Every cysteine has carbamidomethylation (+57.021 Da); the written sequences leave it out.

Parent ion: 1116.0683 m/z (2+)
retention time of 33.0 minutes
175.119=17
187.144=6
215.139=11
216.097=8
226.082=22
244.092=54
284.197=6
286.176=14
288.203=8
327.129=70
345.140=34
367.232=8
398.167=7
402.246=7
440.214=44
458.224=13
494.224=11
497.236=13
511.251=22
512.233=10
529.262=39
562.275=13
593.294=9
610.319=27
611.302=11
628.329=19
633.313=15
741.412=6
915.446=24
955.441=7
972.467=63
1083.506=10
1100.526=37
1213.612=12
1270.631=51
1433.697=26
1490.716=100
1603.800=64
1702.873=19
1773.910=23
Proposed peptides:
* NETIAVIGYGIQGPGQACNLR (confidence 0.99)
Mods: only the fixed ones; Molecular formula: C95H155N29O31S; Calculated monoisotopic mass: 2230.1165 Da; Precursor error: +2.5 ppm; Backbone bonds with an ion: 17 of 20
Assigned peaks:
175.119=17 (y1)
187.144=6 (internal TI-CO)
215.139=11 (internal TI)
216.097=8 (a2)
226.082=22 (b2-H2O)
244.092=54 (b2)
284.197=6 (internal IAV)
286.176=14 (internal TIA)
288.203=8 (y2)
327.129=70 (b3-H2O)
345.140=34 (b3)
367.232=8 (?)
398.167=7 (?)
402.246=7 (y3)
440.214=44 (b4-H2O)
458.224=13 (b4)
494.224=11 (?)
497.236=13 (?)
511.251=22 (b5-H2O)
512.233=10 (b5-NH3)
529.262=39 (b5)
562.275=13 (y4)
593.294=9 (?)
610.319=27 (b6-H2O)
611.302=11 (b6-NH3)
628.329=19 (b6)
633.313=15 (y5)
741.412=6 (b7)
915.446=24 (y8)
955.441=7 (y9-NH3)
972.467=63 (y9)
1083.506=10 (y10-NH3)
1100.526=37 (y10)
1213.612=12 (y11)
1270.631=51 (y12)
1433.697=26 (y13)
1490.716=100 (y14)
1603.800=64 (y15)
1702.873=19 (y16)
1773.910=23 (y17)

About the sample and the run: The protease here was trypsin. Fragment spectra were generated by HCD and measured on Q Exactive.